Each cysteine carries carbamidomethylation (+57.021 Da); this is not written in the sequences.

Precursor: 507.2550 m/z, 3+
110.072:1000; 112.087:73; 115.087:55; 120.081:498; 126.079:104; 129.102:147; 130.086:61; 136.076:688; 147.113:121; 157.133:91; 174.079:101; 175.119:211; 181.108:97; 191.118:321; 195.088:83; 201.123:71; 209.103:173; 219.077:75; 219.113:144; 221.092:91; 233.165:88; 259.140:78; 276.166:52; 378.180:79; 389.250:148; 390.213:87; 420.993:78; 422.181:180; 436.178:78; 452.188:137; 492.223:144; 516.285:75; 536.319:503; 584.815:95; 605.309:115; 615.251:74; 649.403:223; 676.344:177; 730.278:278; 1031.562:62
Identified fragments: y1 +R at 175.12, y2 +T at 276.17, y3 +I at 389.25, y4 +F at 536.32, y5 +L at 649.40, y9 at 1031.56, y9++ at 516.29, y10++ +H at 584.82, y10+++ at 390.21, b2 +YG at 221.09, b8++ at 436.18, y2-NH3 at 259.14, int(HG) at 195.09, H immonium at 110.07, R-NH3 immonium at 112.09, F immonium at 120.08, Y immonium at 136.08
Top candidate: YGMHGTSHLFITR
ID confidence: 99%
Mods: none
Molecular formula: C68H102N20O18S
Theoretical neutral mass: 1518.7402 Da
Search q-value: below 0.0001
Source protein: Acetate kinase (ackA, B6EI59)
Protein positions: 175-187
Species: Aliivibrio salmonicida

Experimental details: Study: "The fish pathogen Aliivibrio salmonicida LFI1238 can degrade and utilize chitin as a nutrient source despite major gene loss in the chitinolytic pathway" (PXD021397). Biological source: Aliivibrio salmonicida LFI1238. enzyme=trypsin. These are HCD spectra acquired on Q Exactive.